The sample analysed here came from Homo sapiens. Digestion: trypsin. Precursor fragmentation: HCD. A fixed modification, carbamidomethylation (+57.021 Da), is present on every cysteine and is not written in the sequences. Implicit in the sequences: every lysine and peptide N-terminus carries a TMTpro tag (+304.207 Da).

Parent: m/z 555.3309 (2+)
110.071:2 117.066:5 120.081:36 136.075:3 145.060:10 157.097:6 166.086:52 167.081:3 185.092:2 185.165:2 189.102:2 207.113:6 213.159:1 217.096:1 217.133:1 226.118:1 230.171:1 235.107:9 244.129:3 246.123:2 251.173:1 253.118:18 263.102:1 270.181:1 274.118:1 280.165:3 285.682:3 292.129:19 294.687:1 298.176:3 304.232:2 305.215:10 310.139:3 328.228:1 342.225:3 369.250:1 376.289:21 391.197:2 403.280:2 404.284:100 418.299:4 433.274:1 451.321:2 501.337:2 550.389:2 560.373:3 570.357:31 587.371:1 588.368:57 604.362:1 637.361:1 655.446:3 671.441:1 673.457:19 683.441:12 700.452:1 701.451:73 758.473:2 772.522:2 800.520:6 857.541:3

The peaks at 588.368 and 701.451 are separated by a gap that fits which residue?
The match is leucine or isoleucine (L/I): gap 113.083, residue mass 113.084.

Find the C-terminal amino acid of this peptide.
F = phenylalanine.

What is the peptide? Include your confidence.
* VPSLVGSF, probability 0.99

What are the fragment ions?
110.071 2 unassigned
117.066 5 internal GS-28
120.081 36 imm F
136.075 3 unassigned
145.060 10 internal GS
157.097 6 internal VG
166.086 52 y1
167.081 3 internal PS-18
185.092 2 internal PS
185.165 2 internal LV-28
189.102 2 unassigned
207.113 6 unassigned
213.159 1 internal LV
217.096 1 unassigned
217.133 1 unassigned
226.118 1 internal VGS-18
230.171 1 unassigned
235.107 9 y2-18
244.129 3 internal VGS
246.123 2 unassigned
251.173 1 unassigned
253.118 18 y2
263.102 1 unassigned
270.181 1 internal LVG
274.118 1 unassigned
280.165 3 internal PSL-18
285.682 3 unassigned
292.129 19 y3-18
294.687 1 unassigned
298.176 3 internal PSL
304.232 2 unassigned
305.215 10 intact tag
310.139 3 y3
328.228 1 unassigned
342.225 3 unassigned
369.250 1 unassigned
376.289 21 a1
391.197 2 y4-18
403.280 2 unassigned
404.284 100 b1
418.299 4 unassigned
433.274 1 unassigned
451.321 2 unassigned
501.337 2 b2
550.389 2 unassigned
560.373 3 a3
570.357 31 b3-18
587.371 1 unassigned
588.368 57 b3
604.362 1 unassigned
637.361 1 unassigned
655.446 3 unassigned
671.441 1 unassigned
673.457 19 a4
683.441 12 b4-18
700.452 1 unassigned
701.451 73 b4
758.473 2 unassigned
772.522 2 a5
800.520 6 b5
857.541 3 b6

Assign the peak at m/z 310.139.
The peak at m/z 310.139 is the ion y3, which here means the last 3 residues (GSF), charge 1+.

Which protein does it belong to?
Glutathione S-transferase omega-1 (GSTO1, P78417), residues 123 to 130.

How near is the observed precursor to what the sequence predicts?
The m/z should be 555.3299 in theory, so the error is +1.8 ppm.